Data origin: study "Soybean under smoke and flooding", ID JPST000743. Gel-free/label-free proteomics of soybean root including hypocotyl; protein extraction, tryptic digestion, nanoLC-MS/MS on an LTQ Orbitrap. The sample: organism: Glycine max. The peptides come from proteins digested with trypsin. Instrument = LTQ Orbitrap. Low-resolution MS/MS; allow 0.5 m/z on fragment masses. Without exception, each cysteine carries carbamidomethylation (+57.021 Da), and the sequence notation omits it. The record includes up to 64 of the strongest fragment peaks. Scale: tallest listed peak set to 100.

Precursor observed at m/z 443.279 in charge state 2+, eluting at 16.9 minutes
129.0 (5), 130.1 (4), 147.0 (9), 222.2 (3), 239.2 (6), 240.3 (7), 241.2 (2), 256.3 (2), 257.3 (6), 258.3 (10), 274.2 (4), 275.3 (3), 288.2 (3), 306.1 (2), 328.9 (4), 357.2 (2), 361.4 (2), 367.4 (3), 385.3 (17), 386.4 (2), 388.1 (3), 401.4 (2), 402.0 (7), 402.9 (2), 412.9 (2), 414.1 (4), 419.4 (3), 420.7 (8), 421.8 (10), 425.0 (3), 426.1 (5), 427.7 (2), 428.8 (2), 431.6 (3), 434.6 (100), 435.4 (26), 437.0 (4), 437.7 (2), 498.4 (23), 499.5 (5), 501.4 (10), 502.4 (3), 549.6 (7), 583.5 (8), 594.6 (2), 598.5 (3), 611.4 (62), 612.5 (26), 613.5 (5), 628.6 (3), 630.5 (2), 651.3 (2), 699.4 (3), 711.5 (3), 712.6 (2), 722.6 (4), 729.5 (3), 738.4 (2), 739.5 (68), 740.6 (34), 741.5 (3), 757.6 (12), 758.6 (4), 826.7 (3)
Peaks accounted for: 147.0 [y1], 501.4 [y4], 729.5 [y6], 256.3 [b2], 385.3 [b3], 498.4 [b4], 611.4 [b5], 739.5 [b6], 257.3 [y2-H2O], 258.3 [y2-NH3], 239.2 [b2-NH3], 367.4 [b3-H2O], 722.6 [b6-NH3], 583.5 [a5], 434.6 [p-H2O 2+], 386.4 [b3 13C], 499.5 [b4 13C], 502.4 [y4 13C], 612.5 [b5 13C], 740.6 [b6 13C]
Call: RVELLQK (almost certain, 99%)
PTMs: none
Share of listed intensity explained: 69%
Order taken from the database: none